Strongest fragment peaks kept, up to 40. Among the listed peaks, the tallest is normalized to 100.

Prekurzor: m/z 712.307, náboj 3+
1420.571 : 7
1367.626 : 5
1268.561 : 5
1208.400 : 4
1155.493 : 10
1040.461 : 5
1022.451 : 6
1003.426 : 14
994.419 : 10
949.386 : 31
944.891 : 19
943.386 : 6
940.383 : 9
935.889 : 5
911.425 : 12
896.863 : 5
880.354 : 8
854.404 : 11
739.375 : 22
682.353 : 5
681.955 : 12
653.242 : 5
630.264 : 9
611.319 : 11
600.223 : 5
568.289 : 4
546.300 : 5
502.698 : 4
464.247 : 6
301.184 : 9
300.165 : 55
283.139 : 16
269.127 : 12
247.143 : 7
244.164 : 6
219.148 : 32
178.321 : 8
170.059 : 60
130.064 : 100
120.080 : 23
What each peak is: 244.16 is y2+; 301.18 is y3+; 464.25 is y4+; 611.32 is y5+; 682.35 is y6+; 739.38 is y7+; 854.40 is y8+; 911.43 is y9+; 1040.46 is y10+; 1208.40 is y11+; 1420.57 is y13+; 944.89 is y17++; 994.42 is y18++; 247.14 is b2+; 1022.45 is y10-H2O+; 935.89 is y17-H2O++; 219.15 is a2+; 283.14 is int. PGQ; 568.29 is int. PGQWV; 120.08 is immonium F
Candidate peptides:
1. FVPGQWVIDEGDGAFYGPK with an iron(III) ion in place of three protons (+52.911 Da) (unlocalised)	90%

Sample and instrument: Species listed for the study: Yarrowia lipolytica and Rhodotorula toruloides. Recorded for this sample: strain: IFO0880; material: cells; method: label-free data-dependent acquisition, Orbitrap Fusion Lumos. Digestion enzyme: trypsin. Fragmentation = HCD.